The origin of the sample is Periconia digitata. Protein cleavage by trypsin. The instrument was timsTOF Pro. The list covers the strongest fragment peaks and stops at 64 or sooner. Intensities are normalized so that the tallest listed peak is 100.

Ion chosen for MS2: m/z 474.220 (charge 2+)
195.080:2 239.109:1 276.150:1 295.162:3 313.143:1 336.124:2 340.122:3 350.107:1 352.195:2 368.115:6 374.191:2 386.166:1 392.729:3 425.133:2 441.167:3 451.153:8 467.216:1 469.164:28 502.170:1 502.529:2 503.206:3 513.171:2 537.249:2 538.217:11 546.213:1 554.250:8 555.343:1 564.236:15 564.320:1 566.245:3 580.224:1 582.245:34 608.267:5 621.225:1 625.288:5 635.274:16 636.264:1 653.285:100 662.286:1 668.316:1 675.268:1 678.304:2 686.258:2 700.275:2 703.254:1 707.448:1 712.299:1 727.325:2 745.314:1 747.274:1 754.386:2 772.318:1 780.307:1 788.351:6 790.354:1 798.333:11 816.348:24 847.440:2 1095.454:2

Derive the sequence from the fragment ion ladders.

A neutral mass of 946.425 Da follows from the precursor at m/z 474.220 with charge 2+.

Beginning at a proton (1.007), read the b ions from the N-terminus:
b ion 368.115: +367.108 = a stretch that the mass alone does not identify
b ion 469.164: +101.049 = T
b ion 582.245: +113.081 = L/I
b ion 653.285: +71.040 = A
b ion 816.348: +163.063 = Y
Final b -> MH+ less water: 113.07 = L/I

Reading, N- to C-terminus: (367.108 Da)TLAYL (unresolved stretches are given as masses). L = Leu or Ile.

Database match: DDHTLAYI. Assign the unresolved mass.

The gap of 367.108 is DDH, calculated 367.113.
Peptide mass: 946.440 Da (calculated).

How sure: 0.99
Peak labels: 295.162 is y2 | 340.122 is a3 | 350.107 is b3-18 | 352.195 is internal-HTL | 368.115 is b3 | 441.167 is a4 | 451.153 is b4-18 | 469.164 is b4 | 554.250 is a5 | 564.236 is b5-18 | 582.245 is b5 | 625.288 is a6 | 635.274 is b6-18 | 653.285 is b6 | 788.351 is a7 | 798.333 is b7-18 | 816.348 is b7